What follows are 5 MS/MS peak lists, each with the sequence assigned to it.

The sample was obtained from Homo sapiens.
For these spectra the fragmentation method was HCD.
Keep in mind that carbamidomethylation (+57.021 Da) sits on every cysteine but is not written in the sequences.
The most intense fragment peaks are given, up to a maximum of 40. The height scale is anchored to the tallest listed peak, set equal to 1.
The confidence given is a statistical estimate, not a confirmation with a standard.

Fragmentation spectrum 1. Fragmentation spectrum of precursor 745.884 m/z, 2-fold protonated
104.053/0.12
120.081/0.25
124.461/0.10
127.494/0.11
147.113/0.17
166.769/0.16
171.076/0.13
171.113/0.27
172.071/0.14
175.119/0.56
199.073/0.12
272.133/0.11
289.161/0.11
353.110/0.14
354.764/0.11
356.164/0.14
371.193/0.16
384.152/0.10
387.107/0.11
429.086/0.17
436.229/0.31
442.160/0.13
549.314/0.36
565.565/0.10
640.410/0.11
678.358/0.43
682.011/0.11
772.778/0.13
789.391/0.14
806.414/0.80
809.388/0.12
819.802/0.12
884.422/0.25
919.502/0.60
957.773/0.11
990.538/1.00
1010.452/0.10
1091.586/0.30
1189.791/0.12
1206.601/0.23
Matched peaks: 175.12 [y1 +R], 289.16 [y2 +N], 436.23 [y3 +F], 549.31 [y4 +I], 678.36 [y5 +E], 806.41 [y6 +Q], 919.50 [y7 +I], 990.54 [y8 +A], 1091.59 [y9 +T], 1206.60 [y10 +N[+0.9840]], 171.11 [b2 +IG], 272.13 [y2-NH3], 789.39 [y6-NH3], 172.07 [int(GN)], 371.19 [int(IQE)], 120.08 [imm. F]
Potential peptides: {"IGNN[+0.9840]TAIQEIFNR": "85%", "IGN[+0.9840]NTAIQEIFNR": "10%"}
These differ only in where the modification sits.
Formula: C64H103N19O22
Bond coverage: 11 of 12
Measured neutral mass: 1489.753 Da

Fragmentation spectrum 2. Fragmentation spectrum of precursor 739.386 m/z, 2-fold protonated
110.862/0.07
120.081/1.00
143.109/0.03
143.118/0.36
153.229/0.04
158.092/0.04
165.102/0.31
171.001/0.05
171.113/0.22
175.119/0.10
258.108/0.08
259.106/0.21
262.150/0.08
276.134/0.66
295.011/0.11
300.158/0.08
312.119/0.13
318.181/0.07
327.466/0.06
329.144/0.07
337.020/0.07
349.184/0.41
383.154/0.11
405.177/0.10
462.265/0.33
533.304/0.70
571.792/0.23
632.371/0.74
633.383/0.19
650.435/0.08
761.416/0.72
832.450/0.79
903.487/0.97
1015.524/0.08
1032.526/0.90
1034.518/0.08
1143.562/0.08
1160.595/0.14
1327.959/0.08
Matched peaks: 175.12 [y1 +R], 262.15 [y2 +S], 349.18 [y3 +S], 462.27 [y4 +L], 533.30 [y5 +A], 632.37 [y6 +V], 761.42 [y7 +E], 832.45 [y8 +A], 903.49 [y9 +A], 1032.53 [y10 +E], 1160.60 [y11 +Q], 171.11 [b2 +AV], 318.18 [b3 +F], 158.09 [y1-NH3], 1143.56 [y11-NH3], 571.79 [y11-H2O++], 143.12 [a2], 258.11 [int(QE)], 276.13 [int(FQ)], 300.16 [int(AEV)], 329.14 [int(QEA)], 405.18 [int(FQE)], 120.08 [imm. F]
Potential peptides: {"AVFQEAAEVALSSR": "99%"}
Formula: C64H104N18O22
Bond coverage: 12 of 13
Measured neutral mass: 1476.757 Da

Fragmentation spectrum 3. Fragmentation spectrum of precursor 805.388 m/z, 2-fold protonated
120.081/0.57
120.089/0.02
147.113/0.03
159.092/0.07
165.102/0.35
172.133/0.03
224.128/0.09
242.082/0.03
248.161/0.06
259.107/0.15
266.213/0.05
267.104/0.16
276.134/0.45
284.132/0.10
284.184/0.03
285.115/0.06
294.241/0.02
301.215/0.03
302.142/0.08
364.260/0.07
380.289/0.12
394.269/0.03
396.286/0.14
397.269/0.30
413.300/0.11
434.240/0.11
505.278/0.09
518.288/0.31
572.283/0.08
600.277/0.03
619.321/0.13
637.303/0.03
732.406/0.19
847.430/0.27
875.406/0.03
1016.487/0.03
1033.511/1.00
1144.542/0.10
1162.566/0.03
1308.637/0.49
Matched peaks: 147.11 [y1 +K], 248.16 [y2 +T], 434.24 [y3 +W], 505.28 [y4 +A], 619.32 [y5 +N], 732.41 [y6 +L], 847.43 [y7 +D], 1033.51 [y8 +W], 1308.64 [y10 +FQ], 1016.49 [y8-NH3], 1144.54 [y9-NH3], 572.28 [y9-H2O++], 276.13 [int(FQ)], 120.08 [imm. F], 159.09 [imm. W]
Potential peptides: {"[+42.0106]-MKFQWDLNAWTK": "85%", "MK[+42.0106]FQWDLNAWTK": "5%"}
These differ only in where the modification sits.
Formula: C76H108N18O19S
Bond coverage: 9 of 11
Measured neutral mass: 1608.761 Da

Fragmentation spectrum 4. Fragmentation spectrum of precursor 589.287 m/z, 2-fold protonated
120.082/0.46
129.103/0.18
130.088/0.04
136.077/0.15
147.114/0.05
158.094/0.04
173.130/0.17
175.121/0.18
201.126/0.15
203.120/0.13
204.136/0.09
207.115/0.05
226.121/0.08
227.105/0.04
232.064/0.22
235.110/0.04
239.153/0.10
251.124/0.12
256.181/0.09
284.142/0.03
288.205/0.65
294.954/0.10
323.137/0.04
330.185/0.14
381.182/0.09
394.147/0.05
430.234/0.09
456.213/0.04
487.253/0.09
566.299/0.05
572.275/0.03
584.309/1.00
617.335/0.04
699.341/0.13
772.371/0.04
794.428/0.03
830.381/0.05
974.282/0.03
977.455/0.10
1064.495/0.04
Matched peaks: 147.11 [y1 +K], 204.14 [y2 +G], 430.23 [y4 +PE], 487.25 [y5 +G], 584.31 [y6 +P], 699.34 [y7 +D], 830.38 [y8 +M], 977.46 [y9 +F], 1064.50 [y10 +S], 201.13 [b2 +LS], 129.10 [y1-H2O], 130.09 [y1-NH3], 566.30 [y6-H2O], 284.14 [y6-NH3++], 330.19 [b3-H2O], 173.13 [a2], 207.12 [int(SF-CO)], 227.11 [int(PE)], 235.11 [int(SF)], 381.18 [int(PGPE)], 394.15 [int(FMD)], 120.08 [imm. F]
Potential peptides: {"LSFMDPGPEGK": "99%"}
Formula: C52H80N12O17S
Bond coverage: 9 of 10
Measured neutral mass: 1176.559 Da

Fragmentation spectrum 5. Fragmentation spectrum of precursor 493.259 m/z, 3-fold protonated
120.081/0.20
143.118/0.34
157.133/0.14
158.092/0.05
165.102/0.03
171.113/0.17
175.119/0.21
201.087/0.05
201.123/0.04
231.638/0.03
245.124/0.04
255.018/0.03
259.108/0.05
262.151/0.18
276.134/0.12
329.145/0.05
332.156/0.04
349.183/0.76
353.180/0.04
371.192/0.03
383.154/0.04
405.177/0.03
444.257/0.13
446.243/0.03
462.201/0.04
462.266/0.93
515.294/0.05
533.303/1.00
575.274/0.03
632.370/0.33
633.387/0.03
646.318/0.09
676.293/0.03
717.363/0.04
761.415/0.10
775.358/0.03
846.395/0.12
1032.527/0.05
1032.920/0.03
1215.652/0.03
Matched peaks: 175.12 [y1 +R], 262.15 [y2 +S], 349.18 [y3 +S], 462.27 [y4 +L], 231.64 [y4++], 533.30 [y5 +A], 632.37 [y6 +V], 761.42 [y7 +E], 1032.53 [y10 +EAA], 171.11 [b2 +AV], 446.24 [b4 +FQ], 646.32 [b6 +EA], 717.36 [b7 +A], 846.40 [b8 +E], 158.09 [y1-NH3], 245.12 [y2-NH3], 332.16 [y3-NH3], 444.26 [y4-H2O], 515.29 [y5-H2O], 143.12 [a2], 201.09 [int(EA)], 201.12 [int(LS)], 276.13 [int(FQ)], 329.15 [int(QEA)], 371.19 [int(AAEV)], 405.18 [int(FQE)], 120.08 [imm. F]
Potential peptides: {"AVFQEAAEVALSSR": "99%"}
Formula: C64H104N18O22
Bond coverage: 10 of 13
Measured neutral mass: 1476.755 Da